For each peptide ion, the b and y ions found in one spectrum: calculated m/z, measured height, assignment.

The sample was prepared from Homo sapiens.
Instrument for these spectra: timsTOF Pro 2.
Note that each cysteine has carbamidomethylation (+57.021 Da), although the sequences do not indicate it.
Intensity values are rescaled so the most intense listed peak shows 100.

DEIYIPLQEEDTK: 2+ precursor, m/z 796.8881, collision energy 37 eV
245.077 79 b2
358.161 63 b3
492.230 45 y4
521.224 83 b4
621.273 27 y5
634.308 30 b5
959.468 100 y8

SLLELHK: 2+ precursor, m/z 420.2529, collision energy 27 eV
284.172 33 y2
314.207 13 b3
397.256 23 y3
443.250 8 b4
526.298 33 y4
556.334 7 b5
639.382 100 y5
693.393 10 b6
752.466 8 y6

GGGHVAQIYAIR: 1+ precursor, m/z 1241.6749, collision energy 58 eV
309.131 65 b4
479.236 100 b6
522.303 98 y4
607.295 62 b7
720.379 52 b8
763.446 25 y6
883.442 32 b9
954.479 50 b10
1067.563 25 b11

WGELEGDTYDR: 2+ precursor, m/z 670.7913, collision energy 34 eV
244.108 15 b2
290.146 4 y2
373.151 49 b3
453.209 10 y3
486.235 9 b4
554.257 31 y4
615.277 23 b5
669.284 14 y5
672.299 12 b6
726.305 100 y6
787.326 14 b7
855.348 34 y7
968.432 30 y8
1097.475 17 y9
1154.496 15 y10

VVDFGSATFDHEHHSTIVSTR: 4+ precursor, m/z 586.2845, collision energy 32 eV
276.167 43 y2
314.171 34 b3
363.199 49 y3
450.749 61 y8++
462.267 69 y4
518.261 33 b5
519.278 65 y9++
575.351 43 y5
652.329 56 y11++
676.399 24 y6
709.842 52 y12++
763.431 67 y7
783.376 56 y13++
833.900 100 y14++
869.419 53 y15++
884.390 11 b16++
900.490 70 y8
941.446 26 y17++
1014.980 14 y18++
1037.549 47 y9
1166.591 45 y10

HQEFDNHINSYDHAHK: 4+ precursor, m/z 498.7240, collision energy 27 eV
266.125 33 b2
284.172 56 y2
355.209 31 y3
395.167 50 b3
429.199 57 y7++
454.686 69 b7++
486.220 56 y8++
492.268 41 y4
542.236 33 b4
542.762 23 y9++
568.249 58 b9++
607.295 100 y5
611.765 70 b10++
657.263 70 b5
750.811 51 b12++
771.306 49 b6
799.361 49 y13++
857.390 44 y7
908.365 45 b7
971.433 10 y8

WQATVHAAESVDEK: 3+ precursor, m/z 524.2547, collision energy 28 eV
276.155 57 y2
315.145 84 b2
391.182 76 y3
542.767 71 y10++
577.283 78 y5
593.291 40 y11++
628.810 97 y12++
692.839 67 y13++
777.362 67 y7
848.400 100 y8
1084.527 41 y10

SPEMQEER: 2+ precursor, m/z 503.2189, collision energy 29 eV
304.162 61 y2
314.135 98 b3
433.204 67 y3
561.263 21 y4
573.234 21 b5
692.303 79 y5
821.346 100 y6
918.399 49 y7

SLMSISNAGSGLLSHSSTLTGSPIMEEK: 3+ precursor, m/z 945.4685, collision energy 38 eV
201.123 52 b2
332.164 53 b3
419.196 86 b4
532.280 41 b5
536.238 59 y4
619.312 38 b6
733.355 48 b7
746.375 44 y6
758.869 86 y14++
771.883 15 b16++
802.385 35 y15++
804.392 15 b8
833.407 33 y7
858.927 62 y16++
861.413 50 b9
890.429 18 y8
922.465 58 b19++
943.980 17 y18++
972.988 79 b20++
987.496 100 y19++
991.477 39 y9
1016.007 58 y20++
1045.015 18 b22++
1051.525 52 y21++
1108.547 42 y22++
1152.063 59 y23++
1208.605 67 y24++
1215.604 15 b25++
1252.121 39 y25++
1317.641 20 y26++
1318.667 15 b14

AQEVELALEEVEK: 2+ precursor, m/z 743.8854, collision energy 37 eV
329.146 100 b3
428.214 33 b4
557.257 62 b5
633.309 28 y5
670.341 51 b6
746.393 69 y6
817.430 77 y7
930.514 59 y8
983.504 26 b9
1059.557 33 y9
1287.668 72 y11

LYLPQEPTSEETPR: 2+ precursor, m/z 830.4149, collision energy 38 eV
272.172 75 y2
277.155 63 b2
373.219 34 y3
390.239 34 b3
502.262 56 y4
615.350 60 b5
718.337 53 y6
744.393 40 b6
916.437 100 y8
1045.480 85 y9
1173.538 47 y10
1270.591 15 y11
1287.610 15 b11

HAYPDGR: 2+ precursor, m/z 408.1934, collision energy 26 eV
232.140 19 y2
372.167 37 b3
444.220 52 y4
584.246 8 b5
607.283 43 y5
641.268 16 b6
678.321 100 y6